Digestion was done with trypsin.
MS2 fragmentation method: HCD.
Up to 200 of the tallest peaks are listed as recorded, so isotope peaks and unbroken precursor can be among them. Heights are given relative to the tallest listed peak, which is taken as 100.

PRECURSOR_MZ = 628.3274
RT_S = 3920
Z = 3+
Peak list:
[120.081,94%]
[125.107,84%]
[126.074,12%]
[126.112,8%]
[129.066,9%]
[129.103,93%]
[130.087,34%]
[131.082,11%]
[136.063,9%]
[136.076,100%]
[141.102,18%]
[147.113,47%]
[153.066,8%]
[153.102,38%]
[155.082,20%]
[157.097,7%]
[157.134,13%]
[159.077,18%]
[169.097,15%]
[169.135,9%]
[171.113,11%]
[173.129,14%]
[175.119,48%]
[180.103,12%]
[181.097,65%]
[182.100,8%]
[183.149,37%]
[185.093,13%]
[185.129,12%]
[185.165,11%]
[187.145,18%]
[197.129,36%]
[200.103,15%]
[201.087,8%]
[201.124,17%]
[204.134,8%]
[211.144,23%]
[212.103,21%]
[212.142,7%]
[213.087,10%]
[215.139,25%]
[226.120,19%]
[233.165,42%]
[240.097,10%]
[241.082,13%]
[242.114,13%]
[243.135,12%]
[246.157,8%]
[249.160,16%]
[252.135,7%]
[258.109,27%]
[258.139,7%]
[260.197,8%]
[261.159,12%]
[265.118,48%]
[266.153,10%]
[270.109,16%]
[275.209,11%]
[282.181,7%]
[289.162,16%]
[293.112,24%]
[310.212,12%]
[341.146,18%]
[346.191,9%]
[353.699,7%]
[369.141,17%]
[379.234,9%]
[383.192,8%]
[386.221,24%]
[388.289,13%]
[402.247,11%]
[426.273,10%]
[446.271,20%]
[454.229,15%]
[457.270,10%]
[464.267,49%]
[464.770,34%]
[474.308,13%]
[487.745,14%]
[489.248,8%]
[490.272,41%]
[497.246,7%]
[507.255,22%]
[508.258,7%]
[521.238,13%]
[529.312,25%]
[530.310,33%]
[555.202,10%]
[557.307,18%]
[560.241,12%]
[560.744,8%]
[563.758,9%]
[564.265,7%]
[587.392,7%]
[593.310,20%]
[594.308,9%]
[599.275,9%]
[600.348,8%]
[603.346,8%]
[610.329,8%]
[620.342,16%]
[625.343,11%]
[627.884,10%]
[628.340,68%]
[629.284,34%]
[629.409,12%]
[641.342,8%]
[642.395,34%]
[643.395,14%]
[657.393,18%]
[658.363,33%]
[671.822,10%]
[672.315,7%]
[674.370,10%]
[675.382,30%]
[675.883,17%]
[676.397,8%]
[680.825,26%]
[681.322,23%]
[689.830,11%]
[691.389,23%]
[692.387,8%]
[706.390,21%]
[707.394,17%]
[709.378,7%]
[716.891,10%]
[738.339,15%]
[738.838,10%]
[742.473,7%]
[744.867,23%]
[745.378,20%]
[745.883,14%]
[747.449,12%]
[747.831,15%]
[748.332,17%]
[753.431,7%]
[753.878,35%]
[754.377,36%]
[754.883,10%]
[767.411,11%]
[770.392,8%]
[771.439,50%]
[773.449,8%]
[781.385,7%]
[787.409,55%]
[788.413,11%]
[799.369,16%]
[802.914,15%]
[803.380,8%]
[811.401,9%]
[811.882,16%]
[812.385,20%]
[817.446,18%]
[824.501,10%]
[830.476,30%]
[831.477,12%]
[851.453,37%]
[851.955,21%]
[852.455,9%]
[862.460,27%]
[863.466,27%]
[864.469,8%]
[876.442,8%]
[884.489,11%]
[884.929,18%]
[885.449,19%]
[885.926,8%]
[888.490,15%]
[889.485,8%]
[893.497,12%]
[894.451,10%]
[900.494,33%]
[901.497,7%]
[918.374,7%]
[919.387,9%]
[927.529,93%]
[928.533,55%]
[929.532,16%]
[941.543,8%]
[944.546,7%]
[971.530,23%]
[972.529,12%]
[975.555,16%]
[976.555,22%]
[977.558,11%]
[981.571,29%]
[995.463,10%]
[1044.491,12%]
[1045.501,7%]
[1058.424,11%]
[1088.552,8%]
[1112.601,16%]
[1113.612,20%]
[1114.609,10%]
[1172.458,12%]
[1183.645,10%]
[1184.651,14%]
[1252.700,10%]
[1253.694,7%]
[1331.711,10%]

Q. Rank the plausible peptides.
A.
1) YEPGSPPALALEQQINR | firm

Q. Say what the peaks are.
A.
m/z 136.076: Imm-Y
m/z 175.119: y1
m/z 265.118: a2
m/z 289.162: y2
m/z 293.112: b2
m/z 402.247: y3
m/z 530.310: y4
m/z 641.342: y5-NH3
m/z 658.363: y5
m/z 675.382: y12^2
m/z 675.883: y12^2 M+1
m/z 770.392: y6-NH3
m/z 787.409: y6
m/z 788.413: y6 M+1
m/z 799.369: b8
m/z 851.453: y16-H2O^2
m/z 851.955: y16-H2O^2 M+1
m/z 852.455: y16-H2O^2 M+2
m/z 894.451: b9-H2O
m/z 900.494: y7
m/z 901.497: y7 M+1
m/z 971.530: y8
m/z 972.529: y8 M+1
m/z 1252.700: y11
m/z 1253.694: y11 M+1

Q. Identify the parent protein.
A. Photosystem I reaction center subunit III (psaF, A0A140G1F2, Undaria pinnatifida), residues 87 to 103; it is shared, with other genes numbering 1.

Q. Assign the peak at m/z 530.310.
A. The ion y4 gives the peak at m/z 530.310; it corresponds to the last 4 residues (QINR), charge 1+.

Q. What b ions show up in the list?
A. b2 and b8.